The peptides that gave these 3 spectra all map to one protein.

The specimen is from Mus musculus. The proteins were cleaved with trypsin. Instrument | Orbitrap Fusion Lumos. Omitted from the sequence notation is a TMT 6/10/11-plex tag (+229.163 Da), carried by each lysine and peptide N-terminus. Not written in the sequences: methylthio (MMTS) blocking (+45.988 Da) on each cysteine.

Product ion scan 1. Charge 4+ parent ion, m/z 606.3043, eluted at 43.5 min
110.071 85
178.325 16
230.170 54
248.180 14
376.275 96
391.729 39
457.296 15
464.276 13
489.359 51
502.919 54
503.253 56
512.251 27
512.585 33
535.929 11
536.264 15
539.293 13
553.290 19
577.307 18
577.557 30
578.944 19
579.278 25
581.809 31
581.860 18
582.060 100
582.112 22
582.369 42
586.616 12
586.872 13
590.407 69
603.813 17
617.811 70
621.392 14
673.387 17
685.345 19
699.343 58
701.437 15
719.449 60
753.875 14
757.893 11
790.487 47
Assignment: LNFS(ph)HGTHEYHAETIK
Estimated probability: 98%
Peak assignments: 110.07 is imm(H), 230.17 is intact tag, 376.28 is y1, 457.30 is b2, 464.28 is y6²⁺, 489.36 is y2, 553.29 is b8-H3PO4²⁺, 581.81 is precursor-H3PO4⁴⁺, 590.41 is y3, 617.81 is b9-H3PO4²⁺, 673.39 is b4-H3PO4, 699.34 is b10-H3PO4²⁺, 701.44 is y4-H2O, 719.45 is y4, 757.89 is y11²⁺, 790.49 is y5

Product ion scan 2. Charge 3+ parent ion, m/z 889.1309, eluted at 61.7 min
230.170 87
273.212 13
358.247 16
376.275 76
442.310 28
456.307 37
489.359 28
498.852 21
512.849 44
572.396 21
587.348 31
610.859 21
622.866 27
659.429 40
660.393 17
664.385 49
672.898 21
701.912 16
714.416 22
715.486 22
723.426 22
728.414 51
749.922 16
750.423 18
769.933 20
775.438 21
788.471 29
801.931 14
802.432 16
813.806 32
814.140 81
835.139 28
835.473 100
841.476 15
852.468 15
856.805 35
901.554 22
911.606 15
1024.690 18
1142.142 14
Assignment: AGKPVICAT(ph)QM(ox)LESM(ox)IK
Estimated probability: 99%
Peak assignments: 230.17 is intact tag, 273.21 is a1, 358.25 is b3²⁺, 376.28 is y1, 456.31 is b5²⁺, 489.36 is y2, 512.85 is b6²⁺, 572.40 is y3-CH4SO, 587.35 is b7²⁺, 622.87 is b8²⁺, 659.43 is y4-CH4SO, 664.39 is b9-H3PO4²⁺, 715.49 is b3, 723.43 is y4, 728.41 is b10-H3PO4²⁺, 788.47 is y5-CH4SO, 801.93 is b11-H3PO4²⁺, 802.43 is b11-H3PO4²⁺ iso1, 852.47 is y5, 901.55 is y6-CH4SO, 911.61 is b5, 1024.69 is b6

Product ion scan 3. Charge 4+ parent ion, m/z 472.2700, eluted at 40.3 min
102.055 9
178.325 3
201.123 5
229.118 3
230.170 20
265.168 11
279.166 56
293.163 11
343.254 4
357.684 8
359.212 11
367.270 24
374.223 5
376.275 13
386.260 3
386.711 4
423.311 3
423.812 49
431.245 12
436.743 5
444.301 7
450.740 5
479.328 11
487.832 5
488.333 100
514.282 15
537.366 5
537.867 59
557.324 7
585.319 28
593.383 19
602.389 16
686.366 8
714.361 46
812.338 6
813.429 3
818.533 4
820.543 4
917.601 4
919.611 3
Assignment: GSGT(ph)AEVELKK
Estimated probability: 99%
Peak assignments: 102.06 is imm(E), 201.12 is internal EV-CO, 229.12 is internal EV, 230.17 is intact tag, 367.27 is y2²⁺, 374.22 is b2, 376.28 is y1, 423.81 is y3²⁺, 431.25 is b3, 479.33 is y4-H2O²⁺, 488.33 is y4²⁺, 514.28 is b4-H3PO4, 537.87 is y5²⁺, 585.32 is b5-H3PO4, 593.38 is y6-H2O²⁺, 602.39 is y6²⁺, 714.36 is b6-H3PO4, 812.34 is b6, 813.43 is b7-H3PO4

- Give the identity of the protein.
  Pyruvate kinase PKM (Pkm, P52480).

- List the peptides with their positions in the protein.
  LNFSHGTHEYHAETIK (74-89), GSGTAEVELKK (126-136), AGKPVICATQMLESMIK (320-336).

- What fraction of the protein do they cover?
  8% of the protein: 44 of 531 residues.